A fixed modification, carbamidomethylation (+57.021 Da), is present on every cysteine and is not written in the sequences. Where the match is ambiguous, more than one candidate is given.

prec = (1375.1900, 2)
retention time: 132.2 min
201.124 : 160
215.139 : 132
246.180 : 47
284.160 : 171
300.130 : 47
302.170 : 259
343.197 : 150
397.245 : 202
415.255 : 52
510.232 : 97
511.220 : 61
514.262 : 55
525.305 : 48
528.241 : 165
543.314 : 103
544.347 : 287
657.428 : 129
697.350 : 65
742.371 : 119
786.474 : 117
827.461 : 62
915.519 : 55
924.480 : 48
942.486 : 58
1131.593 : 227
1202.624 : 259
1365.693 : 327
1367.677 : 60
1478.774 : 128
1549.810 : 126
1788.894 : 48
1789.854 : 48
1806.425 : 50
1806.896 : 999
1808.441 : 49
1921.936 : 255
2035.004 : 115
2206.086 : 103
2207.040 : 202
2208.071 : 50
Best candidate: TVTLQGNLDPCALYASEEEIGQLVK picked at isotope +1
Reliability: strong, 90%
Mods: only the fixed ones
Monoisotopic mass: 2747.3688 Da
Cleavages seen: 17 of 24
Organism: Homo sapiens
Measured neutral mass: 2748.365 Da (M+1 peak)
Peaks accounted for: 246.180 = y(2), 544.347 = y(5), 657.428 = y(6), 786.474 = y(7), 915.519 = y(8), 1131.593 = y(10), 1202.624 = y(11), 1365.693 = y(12), 1478.774 = y(13), 1549.810 = y(14), 1806.896 = y(16), 1921.936 = y(17), 2035.004 = y(18), 2206.086 = y(20), 201.124 = b(2), 302.170 = b(3), 415.255 = b(4), 543.314 = b(5), 827.461 = b(8), 942.486 = b(9), 1788.894 = y(16)-H2O, 1789.854 = y(16)-NH3, 284.160 = b(3)-H2O, 397.245 = b(4)-H2O, 525.305 = b(5)-H2O, 697.350 = b(7)-NH3, 924.480 = b(9)-H2O, 215.139 = internal TL, 300.130 = internal QGN, 343.197 = internal TLQ

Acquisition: The biological source of the sample is Homo sapiens. Protein cleavage by trypsin. The peptide ions were fragmented by HCD.